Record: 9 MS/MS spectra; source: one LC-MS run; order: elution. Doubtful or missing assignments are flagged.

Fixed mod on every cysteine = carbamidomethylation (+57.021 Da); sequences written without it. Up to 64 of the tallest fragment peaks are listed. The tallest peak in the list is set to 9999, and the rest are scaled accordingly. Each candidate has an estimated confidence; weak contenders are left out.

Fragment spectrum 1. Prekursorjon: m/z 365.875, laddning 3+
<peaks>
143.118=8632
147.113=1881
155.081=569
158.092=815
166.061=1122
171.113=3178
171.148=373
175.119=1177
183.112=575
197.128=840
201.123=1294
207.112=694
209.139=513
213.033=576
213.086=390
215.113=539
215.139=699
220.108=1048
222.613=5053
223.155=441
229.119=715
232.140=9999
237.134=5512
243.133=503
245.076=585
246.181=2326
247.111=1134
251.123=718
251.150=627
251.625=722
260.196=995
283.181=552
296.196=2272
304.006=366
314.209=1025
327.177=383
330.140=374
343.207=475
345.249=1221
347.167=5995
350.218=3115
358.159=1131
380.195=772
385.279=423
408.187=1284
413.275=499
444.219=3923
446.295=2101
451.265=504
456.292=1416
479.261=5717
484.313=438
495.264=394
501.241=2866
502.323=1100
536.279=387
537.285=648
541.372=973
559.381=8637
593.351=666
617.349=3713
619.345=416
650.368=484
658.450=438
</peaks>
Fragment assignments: 147.113 [y1 +K], 260.196 [y2 +I], 617.349 [y5 +EDL], 251.150 [b2 +LH], 380.195 [b3 +E], 479.261 [b4 +V], 223.155 [a2], 451.265 [a4]
Peptide: LHEVEDLIK (40%); or TVLVYSDGLK picked at isotope +1 (5%)
Likely also present: VHIEIGPDGR, 3+, precursor 364.86. Ions: 175.119 [y1], 232.140 [y2], 237.134 [b2], 347.167 [y3], 350.218 [b3], 444.219 [y4], 501.241 [y5]

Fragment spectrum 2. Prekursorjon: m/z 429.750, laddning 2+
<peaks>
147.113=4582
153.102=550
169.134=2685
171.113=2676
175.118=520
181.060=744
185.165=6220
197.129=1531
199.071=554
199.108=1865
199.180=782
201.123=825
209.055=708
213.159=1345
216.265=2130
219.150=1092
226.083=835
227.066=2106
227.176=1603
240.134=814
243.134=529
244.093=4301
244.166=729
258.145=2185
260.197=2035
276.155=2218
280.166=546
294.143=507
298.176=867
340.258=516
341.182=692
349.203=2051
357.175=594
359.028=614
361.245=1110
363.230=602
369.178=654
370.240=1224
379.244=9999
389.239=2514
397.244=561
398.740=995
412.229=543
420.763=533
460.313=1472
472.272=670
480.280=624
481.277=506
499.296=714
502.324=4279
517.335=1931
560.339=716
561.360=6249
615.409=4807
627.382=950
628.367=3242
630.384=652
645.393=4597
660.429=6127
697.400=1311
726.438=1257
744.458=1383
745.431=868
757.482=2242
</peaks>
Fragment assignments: 147.113 [y1 +K], 276.155 [y2 +E], 389.239 [y3 +L], 502.324 [y4 +L], 615.409 [y5 +I], 244.093 [b2 +DQ], 357.175 [b3 +I], 258.145 [y2-H2O], 726.438 [y6-NH3], 363.230 [y6-H2O++], 226.083 [b2-H2O], 227.066 [b2-NH3], 340.258 [internal ILL]
Peptide: DQILLEK (80%)
Likely also present: TPVTVTLK, 2+, precursor 429.77. Ions: 199.108 [b2], 260.197 [y2], 298.176 [b3], 361.245 [y3], 460.313 [y4], 561.360 [y5], 660.429 [y6], 757.482 [y7]

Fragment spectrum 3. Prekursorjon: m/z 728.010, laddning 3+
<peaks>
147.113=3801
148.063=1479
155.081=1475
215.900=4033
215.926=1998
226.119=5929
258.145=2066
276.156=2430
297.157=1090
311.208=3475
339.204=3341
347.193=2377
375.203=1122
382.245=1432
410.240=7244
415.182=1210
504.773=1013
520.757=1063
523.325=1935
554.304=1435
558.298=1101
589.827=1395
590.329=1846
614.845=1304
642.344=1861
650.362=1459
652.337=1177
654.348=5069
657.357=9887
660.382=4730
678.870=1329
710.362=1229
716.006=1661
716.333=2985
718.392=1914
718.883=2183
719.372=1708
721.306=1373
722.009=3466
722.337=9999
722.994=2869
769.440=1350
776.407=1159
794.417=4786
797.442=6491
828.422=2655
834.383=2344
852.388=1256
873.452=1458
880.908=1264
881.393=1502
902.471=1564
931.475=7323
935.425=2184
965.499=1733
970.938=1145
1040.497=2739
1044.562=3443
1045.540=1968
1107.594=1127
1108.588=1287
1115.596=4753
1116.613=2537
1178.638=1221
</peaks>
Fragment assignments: 147.113 [y1 +K], 276.156 [y2 +E], 721.306 [y6], 834.383 [y7 +I], 935.425 [y8 +T], 970.938 [y16++], 258.145 [y2-H2O], 722.009 [parent-H2O+++], 722.337 [parent-NH3+++]
Peptide: QLTHLEEMQHTISNDEEK (90%)
Share of listed intensity explained: 17%
Bond coverage: 6 of 17
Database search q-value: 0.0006
Stretches of unproven order: Q1-L2, T3-H10, S13-E16

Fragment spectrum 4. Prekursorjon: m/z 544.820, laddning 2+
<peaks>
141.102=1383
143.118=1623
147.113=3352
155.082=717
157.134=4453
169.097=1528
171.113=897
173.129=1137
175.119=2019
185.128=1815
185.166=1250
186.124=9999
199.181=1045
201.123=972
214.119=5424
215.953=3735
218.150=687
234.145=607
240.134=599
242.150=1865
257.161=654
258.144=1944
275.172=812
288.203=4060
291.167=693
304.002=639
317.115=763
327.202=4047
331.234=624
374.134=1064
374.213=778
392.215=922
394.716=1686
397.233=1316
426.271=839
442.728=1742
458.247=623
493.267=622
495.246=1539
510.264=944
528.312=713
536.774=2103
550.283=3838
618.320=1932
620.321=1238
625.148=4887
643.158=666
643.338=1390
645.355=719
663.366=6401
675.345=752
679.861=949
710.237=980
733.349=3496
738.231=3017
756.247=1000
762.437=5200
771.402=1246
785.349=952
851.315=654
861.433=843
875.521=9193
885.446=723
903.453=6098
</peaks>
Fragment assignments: 147.113 [y1 +K], 234.145 [y2 +S], 291.167 [y3 +G], 392.215 [y4 +T], 493.267 [y5 +T], 550.283 [y6 +G], 663.366 [y7 +I], 762.437 [y8 +V], 875.521 [y9 +L], 214.119 [b2 +NV], 327.202 [b3 +L], 426.271 [b4 +V], 645.355 [y7-H2O], 186.124 [a2]
Peptide: NVLVIGTTGSK (99%)
Share of listed intensity explained: 40%
Bond coverage: 9 of 10
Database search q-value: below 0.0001
Stretches of unproven order: N1-V2

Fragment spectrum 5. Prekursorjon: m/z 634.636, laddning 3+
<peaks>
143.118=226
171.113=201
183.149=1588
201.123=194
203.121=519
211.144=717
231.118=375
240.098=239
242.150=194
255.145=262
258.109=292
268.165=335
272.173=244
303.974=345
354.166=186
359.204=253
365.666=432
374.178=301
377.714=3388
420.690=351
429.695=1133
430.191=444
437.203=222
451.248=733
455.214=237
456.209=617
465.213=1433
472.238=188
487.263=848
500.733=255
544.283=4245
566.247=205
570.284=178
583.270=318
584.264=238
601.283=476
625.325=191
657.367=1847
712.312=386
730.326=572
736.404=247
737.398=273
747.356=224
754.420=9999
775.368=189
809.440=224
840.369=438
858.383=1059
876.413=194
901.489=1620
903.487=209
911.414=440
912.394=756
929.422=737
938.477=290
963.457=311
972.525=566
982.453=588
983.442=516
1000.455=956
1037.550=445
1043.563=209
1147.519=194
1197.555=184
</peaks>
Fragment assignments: 775.368 [y7], 876.413 [y8 +T], 963.457 [y9 +S], 1197.555 [y11 +SF], 171.113 [b2 +VA], 201.123 [y2-NH3], 143.118 [a2]
Peptide: VAIEYESFSTDSAFHAK (90%)
Share of listed intensity explained: 3%
Bond coverage: 5 of 16
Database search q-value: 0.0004
Stretches of unproven order: V1-A2, I3-E6, S7-F8, D11-K17
Likely also present: QLETEEQAAFPLGGASPR, 3+, precursor 634.32. Ions: 242.150 [b2], 272.173 [y2], 359.204 [y3], 472.238 [b4], 487.263 [y5], 544.283 [y6], 601.283 [b5], 657.367 [y7], 730.326 [b6], 754.420 [y8], 858.383 [b7], 901.489 [y9], 929.422 [b8], 972.525 [y10], 1000.455 [b9], 1043.563 [y11]

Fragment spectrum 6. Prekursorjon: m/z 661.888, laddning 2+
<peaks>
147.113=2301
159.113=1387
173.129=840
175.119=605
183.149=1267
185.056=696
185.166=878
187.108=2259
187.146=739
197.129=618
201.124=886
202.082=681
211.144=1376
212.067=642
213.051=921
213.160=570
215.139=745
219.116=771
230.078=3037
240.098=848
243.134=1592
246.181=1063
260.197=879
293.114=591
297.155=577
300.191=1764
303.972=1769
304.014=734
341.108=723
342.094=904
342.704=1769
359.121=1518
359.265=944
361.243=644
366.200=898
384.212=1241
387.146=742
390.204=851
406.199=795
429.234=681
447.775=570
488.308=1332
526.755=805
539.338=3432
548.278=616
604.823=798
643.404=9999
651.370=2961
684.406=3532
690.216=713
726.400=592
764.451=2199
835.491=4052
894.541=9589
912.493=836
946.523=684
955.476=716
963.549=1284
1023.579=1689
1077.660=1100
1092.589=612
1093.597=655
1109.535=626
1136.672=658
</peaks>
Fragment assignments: 175.119 [y1 +R], 684.406 [y6], 342.704 [y6++], 894.541 [y8 +PL], 447.775 [y8++], 1023.579 [y9 +E], 1136.672 [y10 +I], 187.108 [b2 +SV], 300.191 [b3 +I], 429.234 [b4 +E], 159.113 [a2]
Peptide: SVIEPLPITPTR (90%)
Share of listed intensity explained: 26%
Bond coverage: 5 of 11
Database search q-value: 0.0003
Stretches of unproven order: S1-V2, P5-L6, P7-T11

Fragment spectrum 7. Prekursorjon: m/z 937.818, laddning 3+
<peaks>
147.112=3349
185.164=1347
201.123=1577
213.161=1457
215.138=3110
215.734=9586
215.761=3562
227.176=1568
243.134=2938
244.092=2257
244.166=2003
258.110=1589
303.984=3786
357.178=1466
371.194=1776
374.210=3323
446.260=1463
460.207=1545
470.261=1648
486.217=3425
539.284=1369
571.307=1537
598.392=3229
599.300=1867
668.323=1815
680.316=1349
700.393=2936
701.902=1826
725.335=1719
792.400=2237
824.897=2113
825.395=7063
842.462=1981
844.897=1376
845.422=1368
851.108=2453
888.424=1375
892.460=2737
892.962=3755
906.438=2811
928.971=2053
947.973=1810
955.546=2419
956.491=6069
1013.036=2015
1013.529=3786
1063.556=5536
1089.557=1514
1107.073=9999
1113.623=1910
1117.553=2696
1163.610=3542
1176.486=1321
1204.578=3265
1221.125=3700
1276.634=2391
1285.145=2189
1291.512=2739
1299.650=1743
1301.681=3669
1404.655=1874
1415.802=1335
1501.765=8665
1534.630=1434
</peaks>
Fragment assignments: 147.112 [y1 +K], 446.260 [y4 +GLE], 1299.650 [y13], 792.400 [y15++ +QR], 892.460 [y17++ +SI], 956.491 [y18++ +Q], 1013.036 [y19++ +I], 1063.556 [y20++ +T], 1107.073 [y21++ +S], 1163.610 [y22++ +L], 1221.125 [y23++ +D], 1285.145 [y24++ +Q], 243.134 [b2 +LE], 371.194 [b3 +Q], 486.217 [b4 +D], 599.300 [b5 +L], 947.973 [y18-NH3++], 1276.634 [y24-NH3++], 668.323 [b6-H2O], 215.138 [a2], 571.307 [a5], 258.110 [internal AEG], 357.178 [internal QDL], 892.962 [y17++ 13C], 1013.529 [y19++ 13C]
Peptide: LEQDLSTIQSIQRPDAEGAAELGLEK (90%)
Share of listed intensity explained: 43%
Bond coverage: 12 of 25
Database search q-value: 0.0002
Stretches of unproven order: L1-E2, S10-I11, Q12-R13, P14-L22, G23-E25

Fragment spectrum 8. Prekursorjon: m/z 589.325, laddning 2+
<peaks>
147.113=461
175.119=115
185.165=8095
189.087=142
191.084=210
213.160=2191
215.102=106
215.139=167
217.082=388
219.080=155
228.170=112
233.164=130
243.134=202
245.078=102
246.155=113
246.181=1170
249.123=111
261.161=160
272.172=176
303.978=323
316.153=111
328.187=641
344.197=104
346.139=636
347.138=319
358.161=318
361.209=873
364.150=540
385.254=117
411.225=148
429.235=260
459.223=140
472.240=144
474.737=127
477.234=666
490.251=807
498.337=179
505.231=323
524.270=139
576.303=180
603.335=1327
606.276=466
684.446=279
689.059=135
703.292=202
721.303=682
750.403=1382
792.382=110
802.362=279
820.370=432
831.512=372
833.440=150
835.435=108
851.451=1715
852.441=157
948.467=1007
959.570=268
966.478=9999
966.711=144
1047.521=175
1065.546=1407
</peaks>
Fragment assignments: 175.119 [y1 +R], 272.172 [y2 +P], 385.254 [y3 +L], 498.337 [y4 +L], 684.446 [y6 +SV], 831.512 [y7 +F], 959.570 [y8 +Q], 219.080 [b2 +M[+15.9949]A], 347.138 [b3 +Q], 191.084 [a2]
Peptide: M[+15.9949]AQFSVLLPR (90%)
Share of listed intensity explained: 5%
Bond coverage: 7 of 9
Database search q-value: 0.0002
Stretches of unproven order: M1-A2, S5-V6
Likely also present: LVDTFLEDVK, 2+, precursor 589.82. Ions: 147.113 [y1], 213.160 [b2], 246.181 [y2], 328.187 [b3], 361.209 [y3], 429.235 [b4], 490.251 [y4], 576.303 [b5], 603.335 [y5], 750.403 [y6], 851.451 [y7], 966.478 [y8], 1065.546 [y9]

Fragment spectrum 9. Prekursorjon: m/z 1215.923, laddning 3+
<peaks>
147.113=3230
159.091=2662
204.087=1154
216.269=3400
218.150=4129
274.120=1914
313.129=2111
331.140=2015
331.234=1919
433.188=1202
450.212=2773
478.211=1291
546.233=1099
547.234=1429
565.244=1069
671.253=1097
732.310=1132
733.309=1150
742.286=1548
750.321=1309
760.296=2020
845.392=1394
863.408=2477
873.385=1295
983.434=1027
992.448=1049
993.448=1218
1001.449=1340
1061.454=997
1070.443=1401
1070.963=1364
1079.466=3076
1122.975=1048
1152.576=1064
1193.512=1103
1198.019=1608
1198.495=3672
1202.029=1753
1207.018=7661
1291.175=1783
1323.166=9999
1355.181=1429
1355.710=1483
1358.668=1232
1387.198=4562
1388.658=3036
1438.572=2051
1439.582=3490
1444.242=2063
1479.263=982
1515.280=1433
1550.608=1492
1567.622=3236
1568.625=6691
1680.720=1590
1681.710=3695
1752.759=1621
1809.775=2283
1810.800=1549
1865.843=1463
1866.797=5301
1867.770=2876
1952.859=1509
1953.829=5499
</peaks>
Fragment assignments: 1323.166 [y27++], 1358.668 [y28++ +A], 1387.198 [y29++ +G], 1479.263 [y31++ +AI], 760.296 [b7], 873.385 [b8 +I], 1001.449 [b10 +GA], 1291.175 [y27-CH4SO++], 671.253 [b6-H2O], 742.286 [b7-H2O], 983.434 [b10-H2O], 732.310 [a7], 845.392 [a8]
Peptide: EEETEAAIGAPPAATEGPETKPVLM[+15.9949]ALGEGPGAEGPR (60%)

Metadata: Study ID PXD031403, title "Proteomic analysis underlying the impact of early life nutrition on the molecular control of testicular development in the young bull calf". The sample derives from Bos taurus. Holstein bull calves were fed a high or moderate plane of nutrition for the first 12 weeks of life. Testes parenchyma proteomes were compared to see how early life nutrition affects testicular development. Conditions of this sample: material: testes parenchyma. Enzyme used for proteolysis: trypsin. Spectra were recorded on Q Exactive using HCD fragmentation.